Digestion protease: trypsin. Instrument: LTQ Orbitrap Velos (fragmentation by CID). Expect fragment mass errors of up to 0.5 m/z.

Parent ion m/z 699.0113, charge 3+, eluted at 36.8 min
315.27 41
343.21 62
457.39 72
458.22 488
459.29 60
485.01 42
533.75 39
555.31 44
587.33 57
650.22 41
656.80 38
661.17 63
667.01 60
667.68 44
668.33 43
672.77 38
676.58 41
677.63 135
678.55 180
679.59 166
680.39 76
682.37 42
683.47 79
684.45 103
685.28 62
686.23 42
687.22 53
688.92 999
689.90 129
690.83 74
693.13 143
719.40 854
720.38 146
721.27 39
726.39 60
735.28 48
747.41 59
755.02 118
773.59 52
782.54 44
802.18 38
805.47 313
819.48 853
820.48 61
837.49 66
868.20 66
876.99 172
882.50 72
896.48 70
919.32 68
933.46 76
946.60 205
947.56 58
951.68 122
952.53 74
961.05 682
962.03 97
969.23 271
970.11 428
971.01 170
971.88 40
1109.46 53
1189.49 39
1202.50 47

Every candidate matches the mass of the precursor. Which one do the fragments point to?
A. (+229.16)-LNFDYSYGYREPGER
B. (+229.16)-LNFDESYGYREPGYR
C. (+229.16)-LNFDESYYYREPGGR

(+229.16)-LNFDYSYGYREPGER, listed as A.

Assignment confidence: 99%
Explained peaks: y4 at 458.22, y11++ at 688.92, y14++ at 876.99, b2 at 457.39, b4 at 719.40, b5 at 882.50, b6 at 969.23, b8 at 1189.49, b10++ at 755.02, b11++ at 819.48, b13++ at 896.48, b14++ at 961.05, y6-NH3 at 726.39, a1 at 315.27, precursor-H2O+++ at 693.13, y4 M+1 at 459.29, b4 M+1 at 720.38